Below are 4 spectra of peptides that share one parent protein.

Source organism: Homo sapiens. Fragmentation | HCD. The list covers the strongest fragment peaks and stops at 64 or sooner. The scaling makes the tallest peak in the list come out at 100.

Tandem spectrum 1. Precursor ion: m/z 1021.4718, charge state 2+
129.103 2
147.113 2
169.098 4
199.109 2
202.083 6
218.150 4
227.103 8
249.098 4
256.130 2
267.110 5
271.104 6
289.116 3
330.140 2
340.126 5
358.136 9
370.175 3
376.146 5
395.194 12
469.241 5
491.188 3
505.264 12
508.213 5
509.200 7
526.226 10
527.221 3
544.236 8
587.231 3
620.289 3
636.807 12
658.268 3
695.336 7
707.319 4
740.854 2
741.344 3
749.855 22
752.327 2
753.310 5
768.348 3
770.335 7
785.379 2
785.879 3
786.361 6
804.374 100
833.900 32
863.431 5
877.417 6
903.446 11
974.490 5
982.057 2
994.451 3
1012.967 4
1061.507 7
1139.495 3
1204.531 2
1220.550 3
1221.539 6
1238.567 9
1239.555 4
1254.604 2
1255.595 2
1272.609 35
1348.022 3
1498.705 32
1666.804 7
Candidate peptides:
* SNSSPAPEPNSAVPSDGTEAK [firm]
Peak assignments: 804.374 [y8], 1272.609 [y13], 833.900 [y17++], 1498.705 [y15], 749.855 [y15++], 636.807 [y13++], 395.194 [PAPE internal], 505.264 [y5], 903.446 [y9], 526.226 [b6-H2O], 1238.567 [b13], 358.136 [b4-H2O], 227.103 [PE internal], 544.236 [b6], 1666.804 [y17], 770.335 [b8], 1061.507 [y11], 202.083 [b2], 1221.539 [b13-NH3], 877.417 [y18++], 786.361 [y8-H2O], 271.104 [b3-H2O], 469.241 [PNSAV internal], 376.146 [b4], 753.310 [b8-NH3], 974.490 [y10], 169.098 [PA internal], 218.150 [y2], 707.319 [y7], 1012.967 [p-NH3++], 1220.550 [b13-H2O], 587.231 [PSDGTE internal], 370.175 [PNSA internal], 289.116 [b3], 741.344 [y15-NH3++], 785.879 [y16++ iso1], 1139.495 [b12], 620.289 [y6], 752.327 [b8-H2O], 740.854 [y15-H2O++], 147.113 [y1], 256.130 [SPA internal], 1255.595 [y13-NH3], 1254.604 [y13-H2O], 785.379 [y16++], 199.109 [PE-CO internal], 129.103 [y1-H2O]

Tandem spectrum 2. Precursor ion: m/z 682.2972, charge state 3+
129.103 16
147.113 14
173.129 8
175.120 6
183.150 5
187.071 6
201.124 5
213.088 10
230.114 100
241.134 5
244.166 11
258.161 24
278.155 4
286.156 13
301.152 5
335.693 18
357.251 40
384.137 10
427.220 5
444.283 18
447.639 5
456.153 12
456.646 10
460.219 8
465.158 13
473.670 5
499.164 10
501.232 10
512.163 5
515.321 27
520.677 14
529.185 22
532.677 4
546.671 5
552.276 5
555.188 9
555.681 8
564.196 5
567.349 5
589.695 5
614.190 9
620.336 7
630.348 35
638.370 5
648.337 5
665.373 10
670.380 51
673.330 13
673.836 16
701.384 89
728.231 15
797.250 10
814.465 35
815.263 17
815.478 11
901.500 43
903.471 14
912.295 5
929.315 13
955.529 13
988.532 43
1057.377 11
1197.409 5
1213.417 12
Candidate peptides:
* DMHDDNSNQSSIADASPIK [good]
Peak assignments: 701.384 [y7], 901.500 [y9], 988.532 [y10], 357.251 [y3], 814.465 [y8], 630.348 [y6], 515.321 [y5], 258.161 [y5++], 529.185 [b9++], 444.283 [y4], 815.263 [b7], 129.103 [y1-H2O], 728.231 [b6], 147.113 [y1], 520.677 [b9-NH3++], 465.158 [b8++], 929.315 [b8], 1213.417 [b11-H2O], 456.153 [b8-H2O++], 1057.377 [b9], 384.137 [b3], 499.164 [b4], 456.646 [b8-NH3++], 797.250 [b7-H2O], 614.190 [b5], 173.129 [SI-CO internal], 187.071 [AD internal], 564.196 [b10-NH3++], 201.124 [SI internal], 912.295 [b8-NH3]

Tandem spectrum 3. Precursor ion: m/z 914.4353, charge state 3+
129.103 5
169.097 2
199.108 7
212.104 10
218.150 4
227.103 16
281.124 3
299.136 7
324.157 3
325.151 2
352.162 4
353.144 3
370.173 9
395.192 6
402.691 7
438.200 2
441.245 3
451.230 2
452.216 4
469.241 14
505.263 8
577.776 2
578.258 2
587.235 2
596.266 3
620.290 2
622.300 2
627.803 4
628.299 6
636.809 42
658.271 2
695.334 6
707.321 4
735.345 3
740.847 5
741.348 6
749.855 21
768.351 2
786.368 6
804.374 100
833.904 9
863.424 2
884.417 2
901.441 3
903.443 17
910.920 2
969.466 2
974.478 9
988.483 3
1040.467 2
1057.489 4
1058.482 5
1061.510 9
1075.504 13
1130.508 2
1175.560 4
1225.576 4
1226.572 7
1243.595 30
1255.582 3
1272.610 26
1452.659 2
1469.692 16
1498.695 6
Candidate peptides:
* IKQENSSNSSPAPEPNSAVPSDGTEAK [firm]
Peak assignments: 804.374 [y8], 636.809 [y13++], 1243.595 [b12], 1272.610 [y13], 749.855 [y15++], 903.443 [y9], 227.103 [PE internal], 1469.692 [b14], 469.241 [PNSAV internal], 1075.504 [b10], 212.104 [PN internal], 370.173 [PNSA internal], 974.478 [y10], 833.904 [y17++], 1061.510 [y11], 505.263 [y5], 1226.572 [b12-NH3], 402.691 [y8++], 199.108 [PE-CO internal], 299.136 [PNS internal], 395.192 [PAPE internal], 1498.695 [y15], 741.348 [y15-NH3++], 786.368 [y8-H2O], 628.299 [y13-NH3++], 129.103 [y1-H2O], 1058.482 [b10-NH3], 740.847 [y15-H2O++], 1225.576 [b12-H2O], 1175.560 [y12], 627.803 [y13-H2O++], 707.321 [y7], 1057.489 [b10-H2O], 218.150 [y2], 735.345 [b14++], 596.266 [PEPNSA internal], 901.441 [b8], 281.124 [PNS-H2O internal], 1255.582 [y13-NH3], 324.157 [PEP internal], 438.200 [PEPN internal], 577.776 [b11-H2O++], 169.097 [PA internal], 969.466 [b19++], 1452.659 [b14-NH3], 587.235 [PSDGTE internal], 622.300 [b12++], 910.920 [b18-H2O++], 620.290 [y6], 884.417 [b17++]

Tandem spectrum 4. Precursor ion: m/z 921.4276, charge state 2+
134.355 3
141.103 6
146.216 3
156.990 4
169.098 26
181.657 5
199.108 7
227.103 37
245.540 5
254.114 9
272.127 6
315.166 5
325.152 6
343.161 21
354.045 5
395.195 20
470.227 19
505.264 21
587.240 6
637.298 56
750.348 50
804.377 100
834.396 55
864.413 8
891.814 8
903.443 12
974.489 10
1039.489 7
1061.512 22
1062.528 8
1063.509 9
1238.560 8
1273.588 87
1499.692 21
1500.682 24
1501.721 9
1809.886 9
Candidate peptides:
* SSPAPEPN(deam)SAVPSDGTEAK [firm]
Peak assignments: 804.377 [y8], 1273.588 [y13], 637.298 [y13++], 834.396 [y17++], 750.348 [y15++], 227.103 [PE internal], 169.098 [PA internal], 1500.682 [y15 iso1], 1061.512 [y11], 505.264 [y5], 1499.692 [y15], 343.161 [b4], 395.195 [PAPE internal], 470.227 [PN(deam)SAV internal], 903.443 [y9], 974.489 [y10], 254.114 [b3-H2O], 199.108 [PE-CO internal], 325.152 [b4-H2O], 141.103 [PA-CO internal], 272.127 [b3], 315.166 [a4]

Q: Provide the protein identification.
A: B-cell CLL/lymphoma 7 protein family member A (BCL7A, Q4VC05).

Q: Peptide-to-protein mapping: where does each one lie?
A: DMHDDNSNQSSIADASPIK (88-106), IKQENSSNSSPAPEPNSAVPSDGTEAK (105-131), SNSSPAPEPNSAVPSDGTEAK (111-131), SSPAPEPNSAVPSDGTEAK (113-131).

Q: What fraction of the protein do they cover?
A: 21% of the protein: 44 of 210 residues.